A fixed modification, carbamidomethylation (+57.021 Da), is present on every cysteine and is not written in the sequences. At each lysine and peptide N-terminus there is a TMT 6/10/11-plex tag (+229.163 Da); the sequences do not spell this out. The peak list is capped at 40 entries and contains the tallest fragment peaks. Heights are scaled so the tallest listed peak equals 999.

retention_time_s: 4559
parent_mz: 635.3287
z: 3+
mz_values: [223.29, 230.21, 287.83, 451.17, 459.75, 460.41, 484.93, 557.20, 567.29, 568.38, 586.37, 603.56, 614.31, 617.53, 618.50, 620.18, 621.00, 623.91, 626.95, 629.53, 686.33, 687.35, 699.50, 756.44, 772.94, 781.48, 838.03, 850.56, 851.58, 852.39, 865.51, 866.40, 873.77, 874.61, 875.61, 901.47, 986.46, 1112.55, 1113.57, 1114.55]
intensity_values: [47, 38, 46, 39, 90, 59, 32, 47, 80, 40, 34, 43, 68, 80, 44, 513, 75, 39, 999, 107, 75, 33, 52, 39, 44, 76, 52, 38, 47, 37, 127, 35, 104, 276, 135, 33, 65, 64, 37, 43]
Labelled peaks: 865.51 b(13)^2+ | 629.53 p-H2O^3+ | 459.75 y(7)^2+ | 781.48 y(13)^2+ | 686.33 y(5)-NH3 | 986.46 b(7) | 699.50 b(4) | 557.20 y(4)-NH3 | 223.29 y(3)^2+ | 287.83 y(4)^2+ | 603.56 y(10)^2+ | 756.44 b(5) | 586.37 b(3) | 687.35 y(5)-NH3 isotope | 484.93 b(7)-H2O^2+
Candidate: LQS[Formyl]IGTENTEENRR
Assignment confidence: 85%
Mods: formylation on S3 | Formula: C74[13C]4H131N24[15N]O30 | Precursor error: +2.3 ppm | Explained intensity: 23% | Bonds covered: 8 of 13 | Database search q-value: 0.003 | From protein: Fructose-bisphosphate aldolase A (ALDOA, P04075) | Species: Homo sapiens

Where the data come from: Derived from Homo sapiens. The study characterises ABD957, a selective covalent inhibitor of ABHD17 depalmitoylases, and its effects on N-Ras and proteome-wide protein palmitoylation in NRAS-mutant acute myeloid leukemia cells. OCI-AML3 cells were treated with inhibitors (for example ABD957 or Palmostatin M) and metabolically labelled in situ with the alkyne fatty acid probe 17-ODYA. Labelled proteins were then enriched and quantified by LC-MS. Sample conditions: strain: OCI-AML3; material: cells. Protease for the digest: trypsin. Fragmentation was carried out by CID. The fragment scans are low resolution (about ±0.5 m/z).